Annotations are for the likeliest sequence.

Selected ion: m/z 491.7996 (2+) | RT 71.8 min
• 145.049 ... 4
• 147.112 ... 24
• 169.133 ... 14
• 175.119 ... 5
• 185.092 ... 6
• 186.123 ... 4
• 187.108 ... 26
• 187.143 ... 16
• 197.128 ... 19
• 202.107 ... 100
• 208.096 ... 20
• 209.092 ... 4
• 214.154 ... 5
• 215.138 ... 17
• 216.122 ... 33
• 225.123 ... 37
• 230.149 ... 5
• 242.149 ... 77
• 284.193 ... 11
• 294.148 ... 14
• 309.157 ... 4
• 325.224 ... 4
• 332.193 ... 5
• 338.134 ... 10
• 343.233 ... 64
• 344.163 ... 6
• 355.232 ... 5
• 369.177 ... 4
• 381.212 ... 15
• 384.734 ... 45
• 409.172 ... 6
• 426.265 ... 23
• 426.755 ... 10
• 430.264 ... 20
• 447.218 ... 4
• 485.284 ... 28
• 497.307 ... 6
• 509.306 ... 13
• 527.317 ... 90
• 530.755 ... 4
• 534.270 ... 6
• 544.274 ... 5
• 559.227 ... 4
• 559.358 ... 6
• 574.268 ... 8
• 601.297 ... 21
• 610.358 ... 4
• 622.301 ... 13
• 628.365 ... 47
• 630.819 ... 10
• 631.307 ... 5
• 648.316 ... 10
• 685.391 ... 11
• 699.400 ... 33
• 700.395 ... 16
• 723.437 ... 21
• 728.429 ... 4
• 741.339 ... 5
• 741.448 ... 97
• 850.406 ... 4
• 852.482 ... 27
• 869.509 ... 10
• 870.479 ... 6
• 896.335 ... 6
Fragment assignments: y1+ at 147.112 | y3+ at 343.233 | y4+ at 430.264 | y5+ at 527.317 | y6+ at 628.365 | y7+ at 741.448 | y8+ at 869.509 | b2+ at 242.149 | b3+ at 355.232 | y3-H2O+ at 325.224 | y5-H2O+ at 509.306 | y6-H2O+ at 610.358 | y7-H2O+ at 723.437 | y8-NH3+ at 852.482 | b2-NH3+ at 225.123 | a2+ at 214.154 | PV-CO internal at 169.133 | PS internal at 185.092 | LT-CO internal at 187.143 | PV internal at 197.128 | LT internal at 215.138 | PSPV internal at 381.212
Proposed peptide: LQLTPSPVK
Est. probability: 99%
Next best: -
Formula: C45H79N11O13 | Backbone bonds with an ion: 7 of 8 | Protein's organism: Bdellovibrio bacteriovorus | Neutral mass: 981.585 Da

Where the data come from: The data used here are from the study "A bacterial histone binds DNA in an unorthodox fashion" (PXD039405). Sample details: organism: Bdellovibrio bacteriovorus; material: cells; extract: whole cell extract; method: Q Exactive, HCD, 120 min gradient. Digested with trypsin. Fragmented by HCD.